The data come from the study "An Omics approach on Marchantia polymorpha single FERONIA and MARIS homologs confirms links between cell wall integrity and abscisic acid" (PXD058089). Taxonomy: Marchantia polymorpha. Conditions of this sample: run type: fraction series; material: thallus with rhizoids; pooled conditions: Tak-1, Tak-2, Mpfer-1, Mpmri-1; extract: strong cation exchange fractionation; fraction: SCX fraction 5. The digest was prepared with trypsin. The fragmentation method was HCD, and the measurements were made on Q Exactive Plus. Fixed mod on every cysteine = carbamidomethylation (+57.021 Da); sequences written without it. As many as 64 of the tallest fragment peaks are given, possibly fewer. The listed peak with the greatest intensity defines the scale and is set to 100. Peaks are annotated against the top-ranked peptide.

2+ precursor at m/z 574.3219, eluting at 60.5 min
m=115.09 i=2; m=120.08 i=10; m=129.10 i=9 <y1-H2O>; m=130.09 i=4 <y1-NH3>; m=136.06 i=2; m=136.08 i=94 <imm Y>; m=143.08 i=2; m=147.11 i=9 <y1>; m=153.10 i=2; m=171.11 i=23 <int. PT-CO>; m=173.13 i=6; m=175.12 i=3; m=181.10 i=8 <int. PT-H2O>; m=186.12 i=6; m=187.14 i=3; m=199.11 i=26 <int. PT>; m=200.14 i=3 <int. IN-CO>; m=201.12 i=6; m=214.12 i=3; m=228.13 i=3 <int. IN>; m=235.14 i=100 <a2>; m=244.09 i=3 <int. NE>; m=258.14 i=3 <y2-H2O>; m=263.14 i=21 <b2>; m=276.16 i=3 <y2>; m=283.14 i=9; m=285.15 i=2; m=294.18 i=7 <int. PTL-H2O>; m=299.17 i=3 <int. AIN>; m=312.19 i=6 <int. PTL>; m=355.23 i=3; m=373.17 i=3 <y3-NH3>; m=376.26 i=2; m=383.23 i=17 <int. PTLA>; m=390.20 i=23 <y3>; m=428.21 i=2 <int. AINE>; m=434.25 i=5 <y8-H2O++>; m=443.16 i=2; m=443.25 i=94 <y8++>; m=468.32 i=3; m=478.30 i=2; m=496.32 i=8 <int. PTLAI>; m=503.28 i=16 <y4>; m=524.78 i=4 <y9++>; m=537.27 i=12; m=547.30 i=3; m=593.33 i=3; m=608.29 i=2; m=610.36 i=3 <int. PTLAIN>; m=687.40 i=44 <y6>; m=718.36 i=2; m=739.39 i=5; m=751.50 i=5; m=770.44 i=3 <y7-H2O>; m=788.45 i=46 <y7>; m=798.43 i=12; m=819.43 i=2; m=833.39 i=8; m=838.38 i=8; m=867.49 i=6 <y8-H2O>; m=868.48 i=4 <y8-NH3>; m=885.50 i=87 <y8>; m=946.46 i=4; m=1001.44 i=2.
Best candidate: VYPTLAINEK (99%)
Modified residues: none
Molecular formula: C53H86N12O16
Share of listed intensity explained: 84%
Cleavages seen: 8 of 9
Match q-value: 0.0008
Protein: Uncharacterized protein (AXG93_4343s1510, A0A176VVR0)
Protein positions: 630-639
Taxon: Marchantia polymorpha
Measured neutral mass: 1146.629 Da
Residues the ladder does not order: L5-A6